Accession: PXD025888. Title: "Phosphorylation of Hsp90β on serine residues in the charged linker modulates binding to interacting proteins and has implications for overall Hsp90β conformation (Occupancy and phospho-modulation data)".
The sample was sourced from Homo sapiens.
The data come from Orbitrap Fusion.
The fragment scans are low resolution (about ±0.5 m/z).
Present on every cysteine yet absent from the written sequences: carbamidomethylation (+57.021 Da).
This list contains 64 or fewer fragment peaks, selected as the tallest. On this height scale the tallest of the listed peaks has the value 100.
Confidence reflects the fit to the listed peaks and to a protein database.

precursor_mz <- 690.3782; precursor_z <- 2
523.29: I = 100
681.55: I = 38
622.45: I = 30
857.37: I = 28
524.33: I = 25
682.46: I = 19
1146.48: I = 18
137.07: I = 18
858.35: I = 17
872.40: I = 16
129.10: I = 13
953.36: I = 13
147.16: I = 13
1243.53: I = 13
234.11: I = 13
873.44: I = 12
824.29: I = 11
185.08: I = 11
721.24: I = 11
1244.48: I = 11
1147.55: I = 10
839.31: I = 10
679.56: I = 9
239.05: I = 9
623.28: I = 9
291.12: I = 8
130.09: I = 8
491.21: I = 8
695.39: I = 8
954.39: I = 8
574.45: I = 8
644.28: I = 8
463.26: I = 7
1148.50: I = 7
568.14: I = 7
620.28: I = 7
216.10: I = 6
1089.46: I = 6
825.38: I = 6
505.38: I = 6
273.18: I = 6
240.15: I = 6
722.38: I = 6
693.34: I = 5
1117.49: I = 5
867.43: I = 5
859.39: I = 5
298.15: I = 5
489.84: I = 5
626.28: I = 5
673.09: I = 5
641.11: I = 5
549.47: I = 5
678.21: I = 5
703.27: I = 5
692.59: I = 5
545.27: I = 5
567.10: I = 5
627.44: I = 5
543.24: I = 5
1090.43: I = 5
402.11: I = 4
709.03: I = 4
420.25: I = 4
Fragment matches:
y1 +R(+10.01): 185.08
y4 +PLQ: 523.29
y6 +GD: 695.39
y7 +E: 824.29
y8 +E: 953.36
y9 +K(+8.01): 1089.46
y9^2: 545.27
y10 +G: 1146.48
y11 +P: 1243.53
y11^2: 622.45
b2 +K(+8.01)P: 234.11
b3 +G: 291.12
b8: 857.37
b9 +P: 954.39
y5-H2O: 620.28
y6-NH3: 678.21
b2-H2O: 216.10
b3-H2O: 273.18
b8-H2O: 839.31
p-H2O^2: 681.55
y4 isotope: 524.33
y7 isotope: 825.38
b8 isotope: 858.35
y9 isotope: 1090.43
y10 isotope: 1147.55
y11 isotope: 1244.48
Best hit: K(+8.01)PGK(+8.01)EEGDPLQR(+10.01)
Reliability: high, 99%
Theoretical neutral mass: 1378.7415 Da; Source protein: Mitotic checkpoint serine/threonine-protein kinase BUB1 beta (BUB1B, O60566); Species: Homo sapiens; Neutral mass: 1378.742 Da